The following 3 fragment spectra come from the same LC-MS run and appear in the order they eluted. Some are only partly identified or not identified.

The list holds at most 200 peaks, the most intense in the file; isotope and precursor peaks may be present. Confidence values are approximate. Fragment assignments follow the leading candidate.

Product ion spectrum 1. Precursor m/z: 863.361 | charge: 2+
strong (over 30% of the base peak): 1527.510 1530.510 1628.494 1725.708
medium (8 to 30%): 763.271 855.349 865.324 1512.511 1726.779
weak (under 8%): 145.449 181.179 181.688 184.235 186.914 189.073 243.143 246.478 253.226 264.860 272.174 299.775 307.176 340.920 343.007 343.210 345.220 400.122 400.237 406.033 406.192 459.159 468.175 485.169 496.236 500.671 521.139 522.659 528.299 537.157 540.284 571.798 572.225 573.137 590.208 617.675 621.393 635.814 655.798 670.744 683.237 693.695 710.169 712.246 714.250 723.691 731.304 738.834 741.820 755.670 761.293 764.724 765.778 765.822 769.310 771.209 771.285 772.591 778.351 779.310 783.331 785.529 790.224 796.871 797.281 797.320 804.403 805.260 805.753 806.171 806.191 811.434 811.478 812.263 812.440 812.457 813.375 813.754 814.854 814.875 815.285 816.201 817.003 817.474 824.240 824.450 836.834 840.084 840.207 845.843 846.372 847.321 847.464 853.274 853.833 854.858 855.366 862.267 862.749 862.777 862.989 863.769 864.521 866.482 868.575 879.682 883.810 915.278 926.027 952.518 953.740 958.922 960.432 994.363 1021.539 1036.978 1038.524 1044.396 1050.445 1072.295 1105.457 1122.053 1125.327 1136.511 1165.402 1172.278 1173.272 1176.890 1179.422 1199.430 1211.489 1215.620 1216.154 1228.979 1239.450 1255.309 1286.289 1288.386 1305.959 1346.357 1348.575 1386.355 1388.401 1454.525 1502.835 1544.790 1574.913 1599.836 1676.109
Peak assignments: 272.174 = y2; 343.210 = y3; 400.237 = y4; 528.299 = y5; 811.434 = y8; 1136.511 = y11; 655.798 = y13^2; 741.820 = y15^2; 590.208 = b6; 915.278 = b9; 1454.525 = b15; 960.432 = y9-H2O; 1038.524 = y11-H3PO4; 485.169 = b5-H2O; 854.858 = prec-NH3^2; 1725.708 = prec; 812.440 = y8 13C; 855.366 = prec-NH3^2 13C
Candidate peptides:
* QDDGSSSAS(+79.97)PSVQGAPR [highly likely]
* QDDGSSS(+79.97)ASPSVQGAPR [less likely]
The fragments leave the site open.
Order taken from the database: Q1-D2, D3-G4, S7-S9, P10-V12, P16-R17

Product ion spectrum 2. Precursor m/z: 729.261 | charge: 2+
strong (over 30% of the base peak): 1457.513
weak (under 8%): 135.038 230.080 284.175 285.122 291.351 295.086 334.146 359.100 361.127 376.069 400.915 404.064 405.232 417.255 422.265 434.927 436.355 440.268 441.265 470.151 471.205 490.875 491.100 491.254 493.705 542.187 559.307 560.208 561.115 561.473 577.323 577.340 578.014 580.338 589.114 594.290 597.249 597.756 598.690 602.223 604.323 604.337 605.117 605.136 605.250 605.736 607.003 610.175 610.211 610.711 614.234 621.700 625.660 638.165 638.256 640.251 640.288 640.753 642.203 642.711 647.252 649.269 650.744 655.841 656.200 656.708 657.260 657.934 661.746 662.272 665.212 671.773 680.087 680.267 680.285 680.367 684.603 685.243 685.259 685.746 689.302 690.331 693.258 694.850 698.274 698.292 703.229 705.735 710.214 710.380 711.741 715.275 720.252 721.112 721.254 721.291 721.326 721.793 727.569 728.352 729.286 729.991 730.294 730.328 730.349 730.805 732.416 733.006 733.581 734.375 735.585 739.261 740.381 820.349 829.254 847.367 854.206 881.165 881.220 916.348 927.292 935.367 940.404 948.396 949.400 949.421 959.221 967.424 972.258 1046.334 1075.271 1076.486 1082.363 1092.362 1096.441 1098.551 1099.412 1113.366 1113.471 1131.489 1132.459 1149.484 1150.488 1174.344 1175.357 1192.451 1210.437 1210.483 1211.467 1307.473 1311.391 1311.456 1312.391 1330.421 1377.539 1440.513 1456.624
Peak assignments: 284.175 = y2; 440.268 = y4; 577.323 = y5; 820.349 = y6; 967.424 = y7; 1210.437 = y8; 605.736 = y8^2; 685.746 = y9^2; 491.100 = b3; 638.165 = b4; 1075.271 = b7; 1174.344 = b8; 1311.391 = b9; 656.200 = b9^2; 610.175 = a4; 680.267 = prec-H3PO4^2; 720.252 = prec-H2O^2; 1457.513 = prec; 1312.391 = b9 13C
Candidate peptides:
* SC(+57.02)Y(+79.97)FY(+79.97)HGVHK [almost certain]
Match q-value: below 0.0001; Order taken from the database: none

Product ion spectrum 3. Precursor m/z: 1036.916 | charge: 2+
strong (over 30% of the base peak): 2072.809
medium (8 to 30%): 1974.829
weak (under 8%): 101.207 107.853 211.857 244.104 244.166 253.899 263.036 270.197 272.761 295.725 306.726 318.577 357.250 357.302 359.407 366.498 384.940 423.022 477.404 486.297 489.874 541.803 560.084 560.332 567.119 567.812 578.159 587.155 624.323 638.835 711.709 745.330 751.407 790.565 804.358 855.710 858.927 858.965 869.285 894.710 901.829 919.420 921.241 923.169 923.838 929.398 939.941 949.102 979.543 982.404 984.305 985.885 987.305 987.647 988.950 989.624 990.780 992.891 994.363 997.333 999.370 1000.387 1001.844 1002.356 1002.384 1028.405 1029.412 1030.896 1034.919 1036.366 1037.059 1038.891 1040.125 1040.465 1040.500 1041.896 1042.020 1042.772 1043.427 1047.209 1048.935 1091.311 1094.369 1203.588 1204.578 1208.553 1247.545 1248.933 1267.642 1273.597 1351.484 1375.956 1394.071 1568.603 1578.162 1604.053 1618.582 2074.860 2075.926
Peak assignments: 244.166 = y2; 357.250 = y3; 486.297 = y4; 919.420 = b9; 1618.582 = b14-H3PO4; 1028.405 = prec-NH3^2; 2072.809 = prec
Candidate peptides:
* TASETRSEGS(+79.97)EY(+79.97)EEIPK [less likely]
* TASETRS(+79.97)EGSEY(+79.97)EEIPK [less likely]
* TAS(+79.97)ETRSEGSEY(+79.97)EEIPK [less likely]
* T(+79.97)ASETRSEGSEY(+79.97)EEIPK [less likely]
The fragments leave the site open.

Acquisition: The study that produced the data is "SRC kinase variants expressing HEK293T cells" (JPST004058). Sample from Homo sapiens. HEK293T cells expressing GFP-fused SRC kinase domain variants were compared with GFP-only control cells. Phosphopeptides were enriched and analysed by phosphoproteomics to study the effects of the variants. Sample details: strain: HEK293T; material: cell lysate; extract: TiO2 phosphopeptide enrichment. The protein sample was treated with trypsin for digestion.